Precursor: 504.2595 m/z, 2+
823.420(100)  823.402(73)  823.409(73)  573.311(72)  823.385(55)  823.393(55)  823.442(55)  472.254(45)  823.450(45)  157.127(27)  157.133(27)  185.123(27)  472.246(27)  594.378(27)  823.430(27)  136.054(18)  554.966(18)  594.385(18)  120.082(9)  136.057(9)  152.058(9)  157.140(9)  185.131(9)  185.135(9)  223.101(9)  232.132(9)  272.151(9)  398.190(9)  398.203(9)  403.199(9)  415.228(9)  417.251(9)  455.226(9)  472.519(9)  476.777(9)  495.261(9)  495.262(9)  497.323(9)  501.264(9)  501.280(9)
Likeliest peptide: AISYTGPNGK (90%)
Molecular formula: C44H70N12O15; Calculated mass: 1006.5084 Da; Precursor error: -3.9 ppm; Matched intensity: 18%; Backbone bonds with an ion: 3 of 9; Observed mass: 1006.504 Da; Order taken from the database: A1-I2, S3-T5, P7-K10
Interpreted peaks: 157.133 a2; 185.131 b2; 398.203 y4-NH3; 403.199 y8-H2O^2+; 415.228 y4; 455.226 y5-NH3; 472.254 y5; 495.261 precursor-H2O^2+; 823.393 y8

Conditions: Species sampled: Chlamydomonas reinhardtii. Phosphoproteomics of Chlamydomonas reinhardtii wild type and phototropin mutant cells to find kinases in the phototropin signaling pathway. Cells were dark acclimated and then exposed to blue light. Cell lysis, methanol-chloroform precipitation, trypsin digestion, C18 cleanup, Fe-IMAC phosphopeptide enrichment, nanoUPLC C18 separation, TripleTOF 5600, label-free. The protease here was trypsin. The instrument in this experiment was TripleTOF 5600.